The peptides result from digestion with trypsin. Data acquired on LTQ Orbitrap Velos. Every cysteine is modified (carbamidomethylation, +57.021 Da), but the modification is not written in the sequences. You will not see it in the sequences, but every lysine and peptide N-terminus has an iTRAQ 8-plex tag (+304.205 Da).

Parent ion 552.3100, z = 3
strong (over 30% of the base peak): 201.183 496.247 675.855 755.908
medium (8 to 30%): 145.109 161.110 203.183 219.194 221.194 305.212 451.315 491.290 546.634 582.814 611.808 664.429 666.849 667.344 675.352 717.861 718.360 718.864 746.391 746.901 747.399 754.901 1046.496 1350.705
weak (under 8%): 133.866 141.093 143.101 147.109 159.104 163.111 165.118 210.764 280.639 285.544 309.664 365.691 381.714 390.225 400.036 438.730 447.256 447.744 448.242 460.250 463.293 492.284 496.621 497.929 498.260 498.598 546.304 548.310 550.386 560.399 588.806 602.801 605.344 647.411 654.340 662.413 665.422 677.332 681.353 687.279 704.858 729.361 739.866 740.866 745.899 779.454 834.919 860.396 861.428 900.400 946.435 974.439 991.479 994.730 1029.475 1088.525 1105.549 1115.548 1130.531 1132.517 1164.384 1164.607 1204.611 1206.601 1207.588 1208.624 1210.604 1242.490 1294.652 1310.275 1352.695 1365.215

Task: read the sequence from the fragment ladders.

From precursor m/z 552.3100 and charge 3+, the neutral mass comes to 1653.908 Da.

We read the y series from the C-terminus, starting from water plus a proton (19.018):
y1 451.315: +432.297 = K(+304.21)
y2 550.386: +99.071 = V
y3 664.429: +114.043 = N
y4 779.454: +115.025 = D
y? 1164.607: +385.153 = an unread stretch
MH+ minus the last y ion: 490.31 = W with the terminal +304.21

The b ions, taken from the N-terminus, build up from a proton (1.007):
b1 491.290: +490.283 = W with the terminal +304.21
b2 548.310: +57.020 = G
b3 605.344: +57.034 = G
b? 991.479: +386.135 = an unread stretch
Between the last b ion and the whole peptide (MH+ - H2O): 645.43 = an unread stretch

The complement of y 779.454 lies 271.12 from b 605.344: perhaps D + R (order unknown)

From these steps alone: WGG[271.12 Da]DNVK.

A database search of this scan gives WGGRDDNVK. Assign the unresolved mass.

The gap of 271.12 is RD, calculated 271.128.
Its calculated mass is 1653.905 Da, and the precursor gives 1653.908.

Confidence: 0.99
Annotated peaks: whole tag at 305.212, y_4-17(2+) at 381.714, y_4(2+) at 390.225, b_5(2+) at 438.730, y_5(2+) at 447.744, y_5(2+) isotope at 448.242, y_1 at 451.315, a_1 at 463.293, b_1 at 491.290, b_6(2+) at 496.247, precursor-18(3+) at 546.304, precursor-17(3+) at 546.634, b_2 at 548.310, y_2 at 550.386, y_8(2+) at 582.814, b_8(2+) at 602.801, b_3 at 605.344, y_3-17 at 647.411, y_3 at 664.429, y_4 at 779.454, b_6 at 991.479, b_7 at 1105.549, y_8 at 1164.607, b_8 at 1204.611